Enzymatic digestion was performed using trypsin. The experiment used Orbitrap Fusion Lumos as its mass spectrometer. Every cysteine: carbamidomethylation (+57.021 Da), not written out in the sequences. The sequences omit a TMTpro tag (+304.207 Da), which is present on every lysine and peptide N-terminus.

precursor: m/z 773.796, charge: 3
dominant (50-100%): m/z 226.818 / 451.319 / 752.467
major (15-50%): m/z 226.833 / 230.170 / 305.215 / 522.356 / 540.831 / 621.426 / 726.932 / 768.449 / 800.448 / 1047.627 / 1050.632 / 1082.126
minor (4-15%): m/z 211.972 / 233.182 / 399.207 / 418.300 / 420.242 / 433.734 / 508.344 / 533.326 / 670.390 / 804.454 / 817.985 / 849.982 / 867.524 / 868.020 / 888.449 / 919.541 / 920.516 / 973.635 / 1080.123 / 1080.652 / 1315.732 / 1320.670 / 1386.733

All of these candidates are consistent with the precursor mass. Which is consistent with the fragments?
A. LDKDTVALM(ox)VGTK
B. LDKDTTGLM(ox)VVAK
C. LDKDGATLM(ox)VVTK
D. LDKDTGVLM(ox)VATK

Answer: B
b and y ions matched: 5 for A, 12 for B, 5 for C and 5 for D.

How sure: 0.99
Peak identities: p-CH4SO^3+ 752.467, y1 451.319, y2 522.356, b9^2+ 800.448, b8^2+ 726.932, b4^2+ 540.831, y3 621.426, intact tag 305.215, b7^2+ 670.390, b1 418.300, b2 533.326, y7-CH4SO 973.635, b4 1080.652, b10^2+ 849.982, y5 867.524